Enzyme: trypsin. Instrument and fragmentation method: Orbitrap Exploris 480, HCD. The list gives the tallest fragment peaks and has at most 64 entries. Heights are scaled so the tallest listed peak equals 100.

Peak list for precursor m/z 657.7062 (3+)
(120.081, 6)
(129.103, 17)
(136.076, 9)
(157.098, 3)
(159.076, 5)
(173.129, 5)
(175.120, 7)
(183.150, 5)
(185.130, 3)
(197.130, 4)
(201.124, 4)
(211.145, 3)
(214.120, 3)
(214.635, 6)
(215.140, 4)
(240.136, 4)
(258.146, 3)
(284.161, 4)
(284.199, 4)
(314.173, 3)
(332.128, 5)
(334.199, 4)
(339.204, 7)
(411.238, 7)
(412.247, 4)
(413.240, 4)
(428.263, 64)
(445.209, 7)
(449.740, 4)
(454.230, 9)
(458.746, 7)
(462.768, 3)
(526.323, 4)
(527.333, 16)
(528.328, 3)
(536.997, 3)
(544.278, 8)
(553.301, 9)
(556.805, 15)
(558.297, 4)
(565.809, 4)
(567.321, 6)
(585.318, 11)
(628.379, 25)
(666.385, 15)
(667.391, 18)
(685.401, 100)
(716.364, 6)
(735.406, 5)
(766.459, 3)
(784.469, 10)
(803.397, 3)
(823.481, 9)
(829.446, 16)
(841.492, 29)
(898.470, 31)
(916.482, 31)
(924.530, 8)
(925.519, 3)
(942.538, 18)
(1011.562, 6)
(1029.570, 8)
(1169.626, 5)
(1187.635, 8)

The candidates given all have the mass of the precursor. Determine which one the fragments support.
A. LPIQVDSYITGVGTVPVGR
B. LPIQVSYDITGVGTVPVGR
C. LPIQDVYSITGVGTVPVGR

Option C.

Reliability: very strong
Peaks accounted for:
m/z 685.401: y7
m/z 428.263: y4
m/z 898.470: b8-H2O
m/z 916.482: b8
m/z 841.492: y9
m/z 628.379: y6
m/z 942.538: y10
m/z 667.391: y7-H2O
m/z 129.103: internal-GV-CO
m/z 527.333: y5
m/z 829.446: b7
m/z 666.385: b6
m/z 784.469: y8
m/z 136.076: Y immonium
m/z 823.481: y9-H2O
m/z 454.230: internal-PIQD
m/z 553.301: internal-PIQDV
m/z 1187.635: b11
m/z 924.530: y10-H2O
m/z 1029.570: b9
m/z 411.238: y4-NH3
m/z 175.120: y1
m/z 339.204: internal-PIQ
m/z 716.364: internal-PIQDVY
m/z 1011.562: b9-H2O
m/z 214.635: y4 2+
m/z 567.321: b5
m/z 173.129: internal-SI-CO
m/z 159.076: internal-TG
m/z 183.150: a2
m/z 1169.626: b11-H2O
m/z 215.140: internal-IT
m/z 240.136: internal-TGV-H2O
m/z 412.247: y9-H2O 2+
m/z 334.199: y7-H2O 2+
m/z 197.130: internal-VP
m/z 201.124: internal-SI
m/z 211.145: b2
m/z 766.459: y8-H2O
m/z 258.146: internal-TGV
m/z 157.098: internal-GV
m/z 214.120: internal-GVG
m/z 925.519: y10-NH3
m/z 462.768: y10-H2O 2+